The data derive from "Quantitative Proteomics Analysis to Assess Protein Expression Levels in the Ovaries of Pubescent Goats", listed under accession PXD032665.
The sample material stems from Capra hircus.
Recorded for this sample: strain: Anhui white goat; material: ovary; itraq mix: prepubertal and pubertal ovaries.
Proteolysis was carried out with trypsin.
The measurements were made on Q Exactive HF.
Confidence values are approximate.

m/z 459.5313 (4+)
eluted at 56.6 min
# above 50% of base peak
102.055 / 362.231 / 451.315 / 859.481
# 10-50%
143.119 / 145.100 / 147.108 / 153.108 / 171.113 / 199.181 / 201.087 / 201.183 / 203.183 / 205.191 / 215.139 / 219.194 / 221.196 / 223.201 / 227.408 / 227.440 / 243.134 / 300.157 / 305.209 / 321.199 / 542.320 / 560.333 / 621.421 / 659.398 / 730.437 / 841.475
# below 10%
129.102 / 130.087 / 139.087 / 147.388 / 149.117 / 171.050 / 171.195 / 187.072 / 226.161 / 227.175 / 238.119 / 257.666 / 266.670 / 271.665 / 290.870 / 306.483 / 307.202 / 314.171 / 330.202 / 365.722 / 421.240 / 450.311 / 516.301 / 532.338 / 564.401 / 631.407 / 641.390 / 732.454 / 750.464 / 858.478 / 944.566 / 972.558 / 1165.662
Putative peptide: (+304.21)-GPTVAEILEGLK(+304.21), 99%
Elemental formula: C69[13C]14H143N19[15N]2O24; Theoretical neutral mass: 1834.1025 Da; Intensity explained: 66%; Bond coverage: 10 of 11; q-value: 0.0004; Protein: Serpin domain-containing protein (LOC102174926, A0A452DZU0); Protein positions: 149-160; Protein's organism: Capra hircus; Neutral mass: 1834.096 Da
Peak labels: immonium E = 102.06, int(VA-CO) = 143.12, int(VA) = 171.11, int(EG) = 187.07, int(IL-CO) = 199.18, int(AE) = 201.09, int(EI-CO) = 215.14, y1(2+) = 226.16, int(IL) = 227.18, int(EI) = 243.13, intact tag = 305.21, int(AEI) = 314.17, b1 = 362.23, y1 = 451.32, a3 = 532.34, b3-H2O = 542.32, b3 = 560.33, y2 = 564.40, y3 = 621.42, a4 = 631.41, b4-H2O = 641.39, b4 = 659.40, b5 = 730.44, y4-H2O = 732.45, y4 = 750.46, b6-H2O = 841.48, b6 = 859.48, a7 = 944.57, b7 = 972.56